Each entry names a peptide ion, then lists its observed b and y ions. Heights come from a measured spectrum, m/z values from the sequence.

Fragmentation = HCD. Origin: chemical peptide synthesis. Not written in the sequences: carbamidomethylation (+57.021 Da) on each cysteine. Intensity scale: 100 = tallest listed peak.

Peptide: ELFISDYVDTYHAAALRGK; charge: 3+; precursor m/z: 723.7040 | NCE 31
243.134 | 48% = b2
360.235 | 5% = y3
390.202 | 19% = b3
412.248 | 4% = y8²⁺
473.319 | 5% = y4
544.304 | 3% = y10²⁺
544.357 | 7% = y5
601.817 | 13% = y11²⁺
615.394 | 14% = y6
651.352 | 14% = y12²⁺
686.431 | 25% = y7
732.883 | 28% = y13²⁺
790.397 | 21% = y14²⁺
823.490 | 29% = y8
833.913 | 100% = y15²⁺
890.455 | 30% = y16²⁺
963.989 | 20% = y17²⁺
986.553 | 12% = y9
1087.601 | 12% = y10
1202.628 | 17% = y11
1301.696 | 4% = y12

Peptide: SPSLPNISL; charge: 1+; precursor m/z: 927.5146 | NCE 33
185.092 | 24% = b2
219.134 | 7% = y2
272.124 | 42% = b3
332.218 | 6% = y3
385.208 | 19% = b4
446.261 | 4% = y4
482.261 | 2% = b5
543.314 | 100% = y5
596.304 | 14% = b6
656.398 | 7% = y6
709.388 | 12% = b7
796.420 | 1% = b8
840.483 | 1% = y8

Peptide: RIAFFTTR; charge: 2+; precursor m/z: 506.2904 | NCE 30
175.119 | 100% = y1
270.192 | 4% = b2
276.167 | 4% = y2
341.230 | 3% = b3
377.214 | 4% = y3
488.298 | 22% = b4
524.283 | 4% = y4
635.366 | 42% = b5
671.351 | 17% = y5
736.414 | 39% = b6
742.388 | 55% = y6
837.462 | 41% = b7
855.472 | 84% = y7

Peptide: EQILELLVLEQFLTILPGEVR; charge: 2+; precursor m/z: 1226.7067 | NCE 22
175.119 | 3% = y1
274.187 | 8% = y2
557.304 | 99% = y5
670.388 | 100% = y6
726.403 | 8% = b6
783.472 | 15% = y7
839.487 | 13% = b7
884.520 | 27% = y8
938.556 | 21% = b8
997.604 | 11% = y9
1051.640 | 15% = b9
1144.672 | 8% = y10
1180.682 | 14% = b10
1272.731 | 12% = y11
1308.741 | 9% = b11
1401.774 | 22% = y12
1455.809 | 17% = b12
1514.858 | 13% = y13
1568.893 | 19% = b13
1613.926 | 8% = y14
1669.941 | 9% = b14
1783.025 | 3% = b15
1896.109 | 8% = b16

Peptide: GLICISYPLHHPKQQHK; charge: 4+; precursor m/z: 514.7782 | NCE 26
147.113 | 4% = y1
171.113 | 21% = b2
284.172 | 1% = y2
284.197 | 9% = b3
383.222 | 8% = y6²⁺
417.235 | 23% = y10³⁺
444.228 | 6% = b4
451.751 | 7% = y7²⁺
471.590 | 6% = y11³⁺
500.600 | 5% = y12³⁺
506.275 | 1% = b13³⁺
520.281 | 12% = y8²⁺
538.295 | 23% = y13³⁺
540.289 | 1% = y4
576.823 | 6% = y9²⁺
591.639 | 80% = y14³⁺
625.349 | 82% = y10²⁺
629.333 | 56% = y15³⁺
644.344 | 3% = b6
706.881 | 23% = y11²⁺
750.397 | 100% = y12²⁺
765.437 | 14% = y6
806.939 | 51% = y13²⁺
886.954 | 13% = y14²⁺
902.495 | 3% = y7

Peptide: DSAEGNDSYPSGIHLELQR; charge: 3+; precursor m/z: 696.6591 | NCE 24
175.119 | 3% = y1
203.066 | 10% = b2
274.103 | 15% = b3
398.227 | 3% = y6²⁺
403.146 | 16% = b4
416.262 | 2% = y3
460.167 | 4% = b5
483.280 | 2% = y8²⁺
526.796 | 3% = y9²⁺
545.304 | 3% = y4
574.210 | 3% = b6
575.322 | 74% = y10²⁺
656.854 | 25% = y11²⁺
658.388 | 4% = y5
689.237 | 4% = b7
700.370 | 33% = y12²⁺
757.884 | 30% = y13²⁺
776.269 | 1% = b8
795.447 | 7% = y6
814.905 | 22% = y14²⁺
843.416 | 100% = y15²⁺
907.937 | 36% = y16²⁺
908.531 | 1% = y7
939.333 | 1% = b9
943.456 | 12% = y17²⁺
965.553 | 1% = y8
1052.585 | 1% = y9
1149.637 | 17% = y10

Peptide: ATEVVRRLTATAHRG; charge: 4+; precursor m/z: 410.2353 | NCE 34
173.092 | 6% = b2
185.103 | 3% = y3²⁺
220.622 | 2% = y4²⁺
232.140 | 4% = y2
271.146 | 1% = y5²⁺
306.664 | 2% = y6²⁺
369.199 | 13% = y3
440.236 | 11% = y4
446.269 | 13% = y12³⁺
489.283 | 36% = y13³⁺
491.781 | 3% = y9²⁺
513.806 | 4% = b9²⁺
522.966 | 100% = y14³⁺
541.284 | 8% = y5
549.325 | 3% = b10²⁺
599.849 | 4% = b11²⁺
612.321 | 6% = y6
713.369 | 3% = y7
826.453 | 3% = y8

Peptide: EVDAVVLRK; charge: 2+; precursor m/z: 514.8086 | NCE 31
147.113 | 3% = y1
229.118 | 14% = b2
303.214 | 8% = y2
307.721 | 4% = y5²⁺
343.240 | 12% = y6²⁺
344.145 | 9% = b3
400.753 | 17% = y7²⁺
415.182 | 10% = b4
416.298 | 25% = y3
450.287 | 7% = y8²⁺
515.366 | 76% = y4
614.435 | 52% = y5
685.472 | 37% = y6
800.499 | 100% = y7
882.504 | 3% = b8
899.567 | 3% = y8

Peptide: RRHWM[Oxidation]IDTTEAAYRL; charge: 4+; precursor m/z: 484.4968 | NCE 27
132.102 | 11% = y1
225.638 | 1% = b3²⁺
261.655 | 10% = y4²⁺
288.203 | 14% = y2
297.174 | 9% = y5²⁺
313.210 | 1% = b2
337.836 | 10% = b7³⁺
371.519 | 5% = b8³⁺
392.195 | 5% = b5²⁺
448.737 | 6% = b6²⁺
451.266 | 79% = y3
506.251 | 49% = b7²⁺
522.303 | 98% = y4
556.775 | 35% = b8²⁺
576.798 | 5% = y10²⁺
593.341 | 100% = y5
601.962 | 3% = b14³⁺
607.298 | 49% = b9²⁺
671.820 | 95% = b10²⁺
707.338 | 24% = b11²⁺
722.383 | 29% = y6
742.857 | 2% = b12²⁺

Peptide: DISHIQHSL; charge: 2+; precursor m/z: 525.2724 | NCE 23
110.071 | 8% = Imm-H
132.102 | 3% = y1
219.134 | 27% = y2
229.118 | 24% = b2
316.150 | 7% = b3
356.193 | 25% = y3
367.701 | 24% = y6²⁺
411.217 | 88% = y7²⁺
416.209 | 54% = b7²⁺
453.209 | 15% = b4
459.725 | 100% = b8²⁺
467.759 | 27% = y8²⁺
484.251 | 14% = y4
566.293 | 20% = b5
597.336 | 22% = y5
694.352 | 34% = b6
734.394 | 14% = y6
821.426 | 59% = y7
831.411 | 34% = b7

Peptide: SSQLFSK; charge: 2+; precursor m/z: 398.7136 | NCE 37
147.113 | 57% = y1
175.071 | 21% = b2
234.145 | 100% = y2
303.130 | 3% = b3
381.213 | 58% = y3
494.297 | 27% = y4
622.356 | 5% = y5
709.388 | 5% = y6

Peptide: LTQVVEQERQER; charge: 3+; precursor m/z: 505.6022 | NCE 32
175.119 | 6% = y1
215.139 | 10% = b2
294.664 | 2% = y4²⁺
343.198 | 2% = b3
359.186 | 1% = y5²⁺
423.215 | 8% = y6²⁺
432.220 | 1% = y3
487.736 | 15% = y7²⁺
537.270 | 45% = y8²⁺
586.805 | 68% = y9²⁺
588.321 | 3% = y4
650.834 | 100% = y10²⁺
670.844 | 2% = b11²⁺
701.358 | 56% = y11²⁺